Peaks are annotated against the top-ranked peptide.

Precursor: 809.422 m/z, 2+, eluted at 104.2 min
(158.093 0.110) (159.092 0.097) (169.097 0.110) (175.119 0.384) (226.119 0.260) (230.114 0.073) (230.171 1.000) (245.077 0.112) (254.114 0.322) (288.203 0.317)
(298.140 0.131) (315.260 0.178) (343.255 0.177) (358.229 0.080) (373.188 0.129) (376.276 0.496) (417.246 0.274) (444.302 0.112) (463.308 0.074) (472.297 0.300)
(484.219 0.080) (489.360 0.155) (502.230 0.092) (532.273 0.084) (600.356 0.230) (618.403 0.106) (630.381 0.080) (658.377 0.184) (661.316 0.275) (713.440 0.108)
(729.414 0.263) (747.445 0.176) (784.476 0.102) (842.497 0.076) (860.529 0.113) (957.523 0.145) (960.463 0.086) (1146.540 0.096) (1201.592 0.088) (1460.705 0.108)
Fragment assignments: y1 +R at 175.119, y2 +L at 288.203, y3 +E at 417.246, y4 +D at 532.273, y5 +E at 661.316, y8 +AID at 960.463, y9 +W at 1146.540, b1 +[+229.1629]-L at 343.255, b2 +E at 472.297, b3 +W at 658.377, b4 +A at 729.414, b5 +I at 842.497, b6 +D at 957.523, b8 +ED at 1201.592, y1-17 at 158.093, a1 at 315.260, a2 at 444.302, a3 at 630.381, DE internal at 245.077, immonium W at 159.092, cleaved tag at 230.171
Ranked matches:
#1 [+229.1629]-LEWAIDEDELR [99%]
Mods: a TMT 6/10/11-plex tag on the N-terminus
Molecular formula: C69[13C]4H113N16[15N]O24
Calculated mass: 1616.8249 Da
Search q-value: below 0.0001
From protein: PH and SEC7 domain-containing protein 2 (Psd2, Q6P1I6)
Measured neutral mass: 1616.829 Da

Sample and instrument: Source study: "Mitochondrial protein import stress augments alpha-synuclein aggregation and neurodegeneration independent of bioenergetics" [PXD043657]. Sample origin: Mus musculus. Experimental condition: material: spinal cord, Triton X-100 insoluble fraction; extract: 0.5% Triton X-100 insoluble fraction. The proteins were cleaved with trypsin. What were the spectra measured on? Orbitrap Fusion Lumos.